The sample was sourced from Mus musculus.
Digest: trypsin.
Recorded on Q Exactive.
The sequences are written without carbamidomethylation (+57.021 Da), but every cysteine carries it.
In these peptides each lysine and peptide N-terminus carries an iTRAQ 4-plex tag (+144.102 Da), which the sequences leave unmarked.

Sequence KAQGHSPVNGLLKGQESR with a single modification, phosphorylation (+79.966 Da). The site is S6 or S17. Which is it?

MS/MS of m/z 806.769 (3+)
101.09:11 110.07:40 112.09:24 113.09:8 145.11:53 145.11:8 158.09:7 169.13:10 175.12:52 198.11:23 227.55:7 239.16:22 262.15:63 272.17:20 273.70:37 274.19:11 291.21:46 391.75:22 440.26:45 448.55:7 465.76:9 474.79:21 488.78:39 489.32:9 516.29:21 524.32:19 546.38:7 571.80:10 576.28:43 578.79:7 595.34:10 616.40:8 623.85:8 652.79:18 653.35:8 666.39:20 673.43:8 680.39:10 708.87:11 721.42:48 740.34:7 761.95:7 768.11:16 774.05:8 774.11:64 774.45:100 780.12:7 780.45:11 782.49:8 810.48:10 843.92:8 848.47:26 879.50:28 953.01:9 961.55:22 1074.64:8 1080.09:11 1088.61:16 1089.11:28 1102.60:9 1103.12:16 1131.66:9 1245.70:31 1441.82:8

With the modification on S6 there is a fit to y2 at 262.15, y5 at 576.28 and y12²⁺ at 721.42; with it on S17 there is not. site: S6 | peptide: KAQGHS[Phospho]PVNGLLKGQESR.

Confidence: 99%
Peak identities: 774.45 -> p-H3PO4³⁺ 13C; 774.11 -> p-H3PO4³⁺; 262.15 -> y2; 145.11 -> cleaved tag; 175.12 -> y1; 721.42 -> y12²⁺; 440.26 -> b6-H3PO4²⁺; 576.28 -> y5; 110.07 -> Imm-H; 488.78 -> b7-H3PO4²⁺; 1245.70 -> y10; 879.50 -> b6-H3PO4; 848.47 -> y6; 112.09 -> Imm-R-NH3; 961.55 -> y7; 810.48 -> b5; 680.39 -> b11-H3PO4²⁺; 595.34 -> b9-H3PO4²⁺; 1131.66 -> y9; 623.85 -> b10-H3PO4²⁺; 673.43 -> b4; 616.40 -> b3; 1441.82 -> y12; 1074.64 -> y8; 158.09 -> y1-NH3; 578.79 -> b8-NH3²⁺